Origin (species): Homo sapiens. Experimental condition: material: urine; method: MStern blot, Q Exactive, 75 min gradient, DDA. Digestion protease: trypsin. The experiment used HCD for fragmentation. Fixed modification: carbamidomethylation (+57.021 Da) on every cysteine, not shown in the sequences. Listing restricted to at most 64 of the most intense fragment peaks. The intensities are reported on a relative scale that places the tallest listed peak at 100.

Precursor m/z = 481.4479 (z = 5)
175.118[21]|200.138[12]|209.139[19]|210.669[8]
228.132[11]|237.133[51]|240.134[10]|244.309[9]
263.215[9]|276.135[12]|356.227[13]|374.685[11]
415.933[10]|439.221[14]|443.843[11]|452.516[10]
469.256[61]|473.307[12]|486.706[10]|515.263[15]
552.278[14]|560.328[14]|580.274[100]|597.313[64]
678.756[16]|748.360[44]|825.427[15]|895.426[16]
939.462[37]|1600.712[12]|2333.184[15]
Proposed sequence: HVEDVPAFQALGSLNDLQFFR
Chance of being right: 90%
Other possibilities: none
Modified residues: none
Molecular formula: C110H163N29O32
Calculated monoisotopic mass: 2402.2019 Da
Precursor mass error: +0.5 ppm
Intensity explained: 74%
Bonds covered: 9 of 20
Protein: Zinc-alpha-2-glycoprotein (AZGP1, P25311)
Residues the ladder does not order: H1-V2, E3-V5, P6-A7, Q9-L14, D16-L17
Explained peaks: b5 580.274, y4 597.313, y3 469.256, b2 237.133, b7 748.360, y7 939.462, y1 175.118, a2 209.139, b8 895.426, y6 825.427, PAFQA internal 515.263, a5 552.278, LN-CO internal 200.138, FQ internal 276.135, b7++ 374.685, LN internal 228.132